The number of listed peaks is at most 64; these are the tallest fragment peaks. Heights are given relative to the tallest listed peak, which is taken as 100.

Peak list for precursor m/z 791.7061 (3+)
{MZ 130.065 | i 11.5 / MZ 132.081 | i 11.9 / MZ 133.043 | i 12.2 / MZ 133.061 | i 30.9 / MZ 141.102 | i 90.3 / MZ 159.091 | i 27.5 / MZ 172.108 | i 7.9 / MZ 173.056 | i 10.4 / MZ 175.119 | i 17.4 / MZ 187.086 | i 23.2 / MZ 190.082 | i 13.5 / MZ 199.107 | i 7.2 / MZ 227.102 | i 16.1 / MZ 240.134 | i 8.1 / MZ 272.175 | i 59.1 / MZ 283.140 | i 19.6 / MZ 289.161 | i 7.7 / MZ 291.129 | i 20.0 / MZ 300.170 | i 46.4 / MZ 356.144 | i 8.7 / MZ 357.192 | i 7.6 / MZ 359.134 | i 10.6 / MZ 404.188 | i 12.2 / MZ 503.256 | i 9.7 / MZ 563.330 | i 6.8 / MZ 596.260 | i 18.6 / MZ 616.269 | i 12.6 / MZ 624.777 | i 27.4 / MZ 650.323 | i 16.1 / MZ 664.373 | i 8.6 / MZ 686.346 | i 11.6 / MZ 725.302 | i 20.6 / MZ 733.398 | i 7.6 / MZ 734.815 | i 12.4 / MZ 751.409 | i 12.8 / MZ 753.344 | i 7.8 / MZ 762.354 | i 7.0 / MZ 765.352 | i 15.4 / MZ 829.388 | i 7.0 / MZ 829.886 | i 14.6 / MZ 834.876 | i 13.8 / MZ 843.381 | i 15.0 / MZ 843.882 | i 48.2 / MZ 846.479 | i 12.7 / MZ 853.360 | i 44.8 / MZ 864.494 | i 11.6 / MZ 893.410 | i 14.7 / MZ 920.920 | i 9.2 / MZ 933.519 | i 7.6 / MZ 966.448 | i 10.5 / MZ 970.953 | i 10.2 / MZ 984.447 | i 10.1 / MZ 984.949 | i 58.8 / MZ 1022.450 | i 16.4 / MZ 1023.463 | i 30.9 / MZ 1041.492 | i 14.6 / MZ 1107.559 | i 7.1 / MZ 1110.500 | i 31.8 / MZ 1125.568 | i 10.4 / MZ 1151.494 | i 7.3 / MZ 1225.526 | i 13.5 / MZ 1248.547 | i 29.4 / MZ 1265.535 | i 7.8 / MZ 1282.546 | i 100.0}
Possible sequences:
1) ALGAHLTSIC[Carbamidomethyl]TPEEQDFVNDR (confident, 99%)
Modified residues: carbamidomethylation on C10
Chemical formula: C100H157N29O36S
Theoretical neutral mass: 2372.1067 Da
Precursor error: -4.3 ppm
Taxon: Mus musculus
Precursor neutral mass: 2372.096 Da
Order not shown by the fragments: A1-L6, C10-T11, N19-D20
Marked peaks: 175.119 is y1; 404.188 is y3; 503.256 is y4; 650.323 is y5; 765.352 is y6; 893.410 is y7; 1022.450 is y8; 1151.494 is y9; 1248.547 is y10; 624.777 is y10(2+); 563.330 is b6; 664.373 is b7; 751.409 is b8; 864.494 is b9; 1125.568 is b11; 616.269 is y10-17(2+); 733.398 is b8-18; 846.479 is b9-18; 1107.559 is b11-18; 356.144 is PEE internal; 133.043 is C(cam) immonium

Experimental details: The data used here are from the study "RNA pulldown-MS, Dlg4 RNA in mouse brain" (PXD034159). Origin (species): Mus musculus. Recorded for this sample: material: brain lysate; extract: RNA pulldown eluate (biotin elution). Digestion was done with trypsin. Measurements were performed with Q Exactive HF as the instrument.